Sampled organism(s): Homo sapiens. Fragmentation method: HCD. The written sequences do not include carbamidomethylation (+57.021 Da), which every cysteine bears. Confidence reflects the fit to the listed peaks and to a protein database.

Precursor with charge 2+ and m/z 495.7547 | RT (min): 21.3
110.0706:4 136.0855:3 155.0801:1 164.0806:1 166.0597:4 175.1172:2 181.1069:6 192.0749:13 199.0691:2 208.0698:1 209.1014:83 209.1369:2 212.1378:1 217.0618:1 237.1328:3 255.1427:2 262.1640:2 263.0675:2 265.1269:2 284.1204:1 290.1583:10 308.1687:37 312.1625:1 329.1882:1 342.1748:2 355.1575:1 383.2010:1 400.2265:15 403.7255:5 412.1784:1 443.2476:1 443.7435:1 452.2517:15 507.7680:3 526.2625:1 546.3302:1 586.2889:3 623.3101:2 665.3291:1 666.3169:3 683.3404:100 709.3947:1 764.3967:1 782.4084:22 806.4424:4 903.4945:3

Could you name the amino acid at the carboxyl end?
Arginine, R.

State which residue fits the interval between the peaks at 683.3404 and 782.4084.
With a residue mass of 99.0684, valine (V) matches the gap of 99.0680.

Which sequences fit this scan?
AHVPGEAGPR
Est. probability: 99%

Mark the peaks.
110.0706 imm H | 155.0801 int(PG) | 175.1172 y1 | 181.1069 a2 | 209.1014 b2 | 209.1369 int(HV-CO) | 237.1328 int(HV) | 255.1427 y2-NH3 | 284.1204 int(PGE) | 290.1583 b3-H2O | 308.1687 b3 | 312.1625 y3-NH3 | 329.1882 y3 | 342.1748 y7^2 | 355.1575 int(PGEA) | 383.2010 y4-NH3 | 400.2265 y4 | 412.1784 int(PGEAG) | 586.2889 y6 | 665.3291 y7-H2O | 666.3169 y7-NH3 | 683.3404 y7 | 764.3967 y8-H2O | 782.4084 y8

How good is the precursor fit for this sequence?
Calculated m/z: 495.7594; error: -9.5 ppm.

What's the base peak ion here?
Peak at m/z 683.3404, assigned y7: the last 7 residues (PGEAGPR), charge 1+.

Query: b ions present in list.
b2 and b3.

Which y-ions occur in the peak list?
y1, y3, y4, y6, y7 and y8.